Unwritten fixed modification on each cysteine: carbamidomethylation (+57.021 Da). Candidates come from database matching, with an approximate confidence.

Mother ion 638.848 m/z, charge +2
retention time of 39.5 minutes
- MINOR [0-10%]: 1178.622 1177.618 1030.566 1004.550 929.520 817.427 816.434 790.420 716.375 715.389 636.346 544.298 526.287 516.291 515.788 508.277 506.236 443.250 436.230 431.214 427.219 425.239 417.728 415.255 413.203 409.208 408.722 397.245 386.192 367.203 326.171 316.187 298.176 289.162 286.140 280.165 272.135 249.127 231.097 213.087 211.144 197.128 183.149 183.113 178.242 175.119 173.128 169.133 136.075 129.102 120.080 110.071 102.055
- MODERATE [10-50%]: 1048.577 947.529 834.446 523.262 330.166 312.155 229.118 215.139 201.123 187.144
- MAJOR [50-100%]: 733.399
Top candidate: VETLTPISFNR, almost certain, 99%
Mods: none | Formula: C57H93N15O18 | Monoisotopic mass: 1275.6823 Da | Cleavages seen: 10 of 10 | Observed mass: 1275.681 Da | Specificity: one end was not made by the enzyme
Peaks accounted for:
102.055 imm E
120.080 imm F
175.119 y1
183.149 int. PI-CO
187.144 int. TL-CO
197.128 int. TL-H2O
201.123 a2
211.144 int. PI
213.087 int. ET-H2O
215.139 int. TL
229.118 b2
231.097 int. ET
272.135 y2-NH3
280.165 int. PIS-H2O
289.162 y2
298.176 int. PIS
312.155 b3-H2O
316.187 int. TLT
330.166 b3
367.203 y6++
408.722 y7-H2O++
415.255 a4
417.728 y7++
425.239 b4-H2O
436.230 y3
443.250 b4
506.236 y4-NH3
515.788 y9-H2O++
523.262 y4
526.287 b5-H2O
544.298 b5
636.346 y5
715.389 y6-H2O
716.375 y6-NH3
733.399 y6
816.434 y7-H2O
817.427 y7-NH3
834.446 y7
929.520 y8-H2O
947.529 y8
1030.566 y9-H2O
1048.577 y9
1177.618 y10
1178.622 y10 iso1

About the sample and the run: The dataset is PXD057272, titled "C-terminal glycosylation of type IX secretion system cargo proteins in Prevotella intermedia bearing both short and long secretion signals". The sample was obtained from Prevotella intermedia ATCC 25611 = DSM 20706. The sample: strain: ATCC 25611; medium: brain-heart infusion and tryptic soy broth with hemin, vitamin K and cysteine; time: 24 h growth. Protein cleavage by trypsin. The instrument used was Orbitrap Fusion Lumos.